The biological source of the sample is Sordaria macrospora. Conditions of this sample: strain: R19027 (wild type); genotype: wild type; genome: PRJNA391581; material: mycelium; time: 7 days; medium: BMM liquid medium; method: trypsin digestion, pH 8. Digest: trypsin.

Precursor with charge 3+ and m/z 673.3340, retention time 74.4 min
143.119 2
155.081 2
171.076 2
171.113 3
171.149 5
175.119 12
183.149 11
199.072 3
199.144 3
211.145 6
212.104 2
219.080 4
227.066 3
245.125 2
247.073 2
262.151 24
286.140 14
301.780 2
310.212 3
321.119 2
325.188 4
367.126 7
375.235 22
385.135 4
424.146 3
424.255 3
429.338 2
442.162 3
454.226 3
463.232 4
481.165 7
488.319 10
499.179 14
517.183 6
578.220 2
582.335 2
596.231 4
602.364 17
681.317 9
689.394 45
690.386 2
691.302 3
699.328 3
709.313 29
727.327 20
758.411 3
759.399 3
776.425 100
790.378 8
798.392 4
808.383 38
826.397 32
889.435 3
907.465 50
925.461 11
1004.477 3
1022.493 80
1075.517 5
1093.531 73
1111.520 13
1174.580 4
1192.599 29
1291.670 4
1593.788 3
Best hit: EDGTGGPIVVADMSSNILSR
Confidence: confident
Modified residues: none; Molecular formula: C83H140N24O32S; Monoisotopic mass: 2016.9786 Da; Error: +0.8 ppm; Bonds covered: 12 of 19; Protein: phosphoserine transaminase (SMACR_04494, A0A8S9A163); Position in protein: 214-233; Precursor neutral mass: 2016.980 Da; Order not shown by the fragments: E1-I8
Peak annotations: int. VA-CO at 143.119 | int. GP at 155.081 | int. VA at 171.113 | int. VV-CO at 171.149 | y(1) at 175.119 | int. PI-CO at 183.149 | int. VV at 199.144 | int. PI at 211.145 | int. GGP at 212.104 | int. MS at 219.080 | b(2)-H2O at 227.066 | y(2)-NH3 at 245.125 | int. DM at 247.073 | y(2) at 262.151 | int. VAD at 286.140 | int. PIV at 310.212 | int. GGPI at 325.188 | y(3) at 375.235 | b(4)-H2O at 385.135 | y(4) at 488.319 | b(6)-H2O at 499.179 | b(7)-H2O at 596.231 | y(5) at 602.364 | y(6) at 689.394 | a(8) at 699.328 | b(8)-H2O at 709.313 | b(8) at 727.327 | y(7)-H2O at 758.411 | y(7)-NH3 at 759.399 | y(7) at 776.425 | b(9)-H2O at 808.383 | b(9) at 826.397 | y(8) at 907.465 | b(10) at 925.461 | y(9)-H2O at 1004.477 | y(9) at 1022.493 | y(10)-H2O at 1075.517 | y(10) at 1093.531 | b(12) at 1111.520 | y(11)-H2O at 1174.580 | y(11) at 1192.599 | y(12) at 1291.670